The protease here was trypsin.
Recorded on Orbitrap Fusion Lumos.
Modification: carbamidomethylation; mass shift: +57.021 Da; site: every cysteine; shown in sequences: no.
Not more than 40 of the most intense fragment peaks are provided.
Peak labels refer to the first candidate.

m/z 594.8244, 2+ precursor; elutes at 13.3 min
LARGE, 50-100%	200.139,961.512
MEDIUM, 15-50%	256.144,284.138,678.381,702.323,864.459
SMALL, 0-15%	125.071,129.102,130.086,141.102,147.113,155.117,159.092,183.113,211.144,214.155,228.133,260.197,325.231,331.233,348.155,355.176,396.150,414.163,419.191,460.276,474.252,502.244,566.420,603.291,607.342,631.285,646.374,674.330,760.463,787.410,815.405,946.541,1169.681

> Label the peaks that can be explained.
147.11 (y1+ +K); 260.20 (y2+ +I); 331.23 (y3+ +A); 460.28 (y4+ +E); 607.34 (y5+ +F); 678.38 (y6+ +A); 864.46 (y7+ +W); 961.51 (y8+ +P); 228.13 (b2+ +NI); 129.10 (y1-H2O+); 130.09 (y1-NH3+); 200.14 (a2+); 211.14 (int. IP); 256.14 (int. PW-CO); 284.14 (int. PW); 348.16 (int. AFE); 355.18 (int. PWA); 419.19 (int. AFEA); 502.24 (int. PWAF); 631.29 (int. PWAFE); 702.32 (int. PWAFEA); 159.09 (Imm-W)

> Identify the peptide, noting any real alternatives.
NIPWAFEAIK (99%)

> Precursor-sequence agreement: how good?
The calculated value is m/z 594.8242, and the resulting error is +0.3 ppm.